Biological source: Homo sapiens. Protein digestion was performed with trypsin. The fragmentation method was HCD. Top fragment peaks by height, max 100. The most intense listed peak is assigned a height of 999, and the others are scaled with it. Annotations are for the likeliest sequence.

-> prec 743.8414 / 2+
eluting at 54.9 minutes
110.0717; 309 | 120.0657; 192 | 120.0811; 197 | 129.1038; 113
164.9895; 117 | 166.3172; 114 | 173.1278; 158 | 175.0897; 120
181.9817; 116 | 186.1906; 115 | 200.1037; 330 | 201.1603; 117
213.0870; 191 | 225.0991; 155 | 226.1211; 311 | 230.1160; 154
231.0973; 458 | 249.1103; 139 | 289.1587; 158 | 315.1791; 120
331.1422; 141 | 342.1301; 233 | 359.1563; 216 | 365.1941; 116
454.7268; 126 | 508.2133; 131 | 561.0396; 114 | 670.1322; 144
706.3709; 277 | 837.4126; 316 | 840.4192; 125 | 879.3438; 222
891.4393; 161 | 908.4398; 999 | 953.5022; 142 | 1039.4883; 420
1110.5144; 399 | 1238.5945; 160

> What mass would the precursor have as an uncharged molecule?
The neutral mass is 1485.668 Da, from (m/z − 1.00728) × 2.

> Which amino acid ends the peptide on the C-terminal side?
The residue is threonine (T).

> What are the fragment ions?
120.07	y1+ +T
249.11	y2+ +E
365.19	b4+
706.37	b7+ +NNL
837.41	b8+ +M
908.44	b9+ +A
454.73	b9++
1039.49	b10+ +M
1110.51	b11+ +A
1238.59	b12+ +Q
231.10	y2-H2O+
359.16	y3-H2O+
129.10	a2+
200.10	int. AQ
110.07	imm. H

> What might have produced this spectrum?
GVAHNNLMAMAQET [0.99]

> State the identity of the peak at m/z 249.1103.
m/z 249.1103 is labelled y2+, which refers to the last 2 residues (ET), charge 1+.

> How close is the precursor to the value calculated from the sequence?
The theoretical m/z is 743.8425, which gives an error of -1.5 ppm.

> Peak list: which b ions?
b4, b7, b8, b9, b10, b11 and b12.